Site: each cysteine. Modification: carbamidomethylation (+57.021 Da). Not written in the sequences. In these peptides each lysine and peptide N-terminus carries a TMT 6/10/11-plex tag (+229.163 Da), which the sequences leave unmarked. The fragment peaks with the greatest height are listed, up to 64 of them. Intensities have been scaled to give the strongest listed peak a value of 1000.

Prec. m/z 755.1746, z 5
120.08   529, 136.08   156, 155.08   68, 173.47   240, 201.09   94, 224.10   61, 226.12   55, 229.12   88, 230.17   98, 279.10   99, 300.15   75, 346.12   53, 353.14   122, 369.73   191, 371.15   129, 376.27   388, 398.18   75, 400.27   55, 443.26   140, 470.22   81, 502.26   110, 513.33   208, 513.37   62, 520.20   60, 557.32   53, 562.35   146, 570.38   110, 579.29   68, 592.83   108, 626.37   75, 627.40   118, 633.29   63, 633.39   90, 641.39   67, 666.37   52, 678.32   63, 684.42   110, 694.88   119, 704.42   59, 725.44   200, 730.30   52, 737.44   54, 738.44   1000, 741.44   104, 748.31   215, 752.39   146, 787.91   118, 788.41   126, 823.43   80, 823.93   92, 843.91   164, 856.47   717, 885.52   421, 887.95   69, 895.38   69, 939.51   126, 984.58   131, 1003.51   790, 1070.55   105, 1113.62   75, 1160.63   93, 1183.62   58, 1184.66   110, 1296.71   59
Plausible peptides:
- LGLGGGGDM[Oxidation]PGSEVYDFVEAADGFAEVFPQHK via the M+1 peak	99%
Molecular formula: C164[13C]8H254N38[15N]2O53S
Calculated monoisotopic mass: 3769.8340 Da
Bond coverage: 21 of 31
From protein: Plasma membrane ATPase (CTHT_0008510, G0S027)
Precursor neutral mass: 3770.837 Da (M+1 peak)
Order not shown by the fragments: L1-G2, L3-G4, P10-V18
Fragment ions:
376.27	y1
513.33	y2
641.39	y3
738.44	y4
369.73	y4^2+
885.52	y5
443.26	y5^2+
984.58	y6
1113.62	y7
557.32	y7^2+
1184.66	y8
592.83	y8^2+
666.37	y9^2+
694.88	y10^2+
752.39	y11^2+
787.91	y12^2+
823.43	y13^2+
887.95	y14^2+
400.27	b2
570.38	b4
627.40	b5
684.42	b6
741.44	b7
856.47	b8
1003.51	b9
939.51	b9-CH4SO
155.08	PG internal
201.09	EA internal
226.12	PQ internal
229.12	EV internal
279.10	YD internal
300.15	VEA internal
371.15	PGSE internal
470.22	PGSEV internal
633.29	PGSEVY internal
120.08	F immonium
136.08	Y immonium
230.17	cleaved tag
788.41	y12^2+ isotope
823.93	y13^2+ isotope

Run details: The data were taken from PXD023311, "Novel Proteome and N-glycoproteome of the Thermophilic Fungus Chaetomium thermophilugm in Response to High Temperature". The sample is from Thermochaetoides thermophila. Sample details: strain: CGMCC 3.17990; material: mycelium; medium: CCM medium; time: 3 days growth; temperature: 30, 50 and 55 °C mixed in one TMT set; fraction: 17. Cleaved with trypsin. Instrument and fragmentation method: Q Exactive Plus, HCD.